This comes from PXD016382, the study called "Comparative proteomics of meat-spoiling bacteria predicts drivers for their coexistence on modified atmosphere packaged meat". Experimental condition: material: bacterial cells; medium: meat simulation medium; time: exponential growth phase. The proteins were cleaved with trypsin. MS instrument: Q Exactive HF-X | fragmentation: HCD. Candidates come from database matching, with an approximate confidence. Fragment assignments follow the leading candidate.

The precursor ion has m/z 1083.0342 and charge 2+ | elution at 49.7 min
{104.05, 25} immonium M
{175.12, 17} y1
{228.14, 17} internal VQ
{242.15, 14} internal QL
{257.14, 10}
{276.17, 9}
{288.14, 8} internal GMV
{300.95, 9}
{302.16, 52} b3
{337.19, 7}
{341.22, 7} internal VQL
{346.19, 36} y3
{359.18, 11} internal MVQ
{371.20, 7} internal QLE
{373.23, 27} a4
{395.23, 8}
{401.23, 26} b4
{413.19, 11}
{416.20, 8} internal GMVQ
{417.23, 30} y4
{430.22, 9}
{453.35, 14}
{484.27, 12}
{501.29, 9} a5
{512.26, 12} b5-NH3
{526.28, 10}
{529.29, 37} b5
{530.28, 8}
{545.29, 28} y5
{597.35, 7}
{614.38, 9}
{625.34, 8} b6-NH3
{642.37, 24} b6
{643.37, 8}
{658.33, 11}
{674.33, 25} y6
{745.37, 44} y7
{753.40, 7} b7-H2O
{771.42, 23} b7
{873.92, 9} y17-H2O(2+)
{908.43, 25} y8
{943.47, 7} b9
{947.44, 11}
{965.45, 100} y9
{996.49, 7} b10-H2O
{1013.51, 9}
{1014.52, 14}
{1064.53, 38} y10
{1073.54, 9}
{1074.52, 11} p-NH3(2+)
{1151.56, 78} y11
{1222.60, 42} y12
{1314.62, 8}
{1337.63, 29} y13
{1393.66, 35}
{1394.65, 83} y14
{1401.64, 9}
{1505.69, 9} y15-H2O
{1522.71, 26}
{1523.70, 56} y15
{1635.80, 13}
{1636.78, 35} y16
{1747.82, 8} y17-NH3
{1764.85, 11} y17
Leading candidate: LGMVQLEGN[Deamidated]ASVGYAEQAGNR [secure]
Elemental formula: C90H145N27O33S | Precursor error: +14.8 ppm | Bonds covered: 17 of 20 | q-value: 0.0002 | Species: Leuconostoc gasicomitatum | Observed mass: 2164.054 Da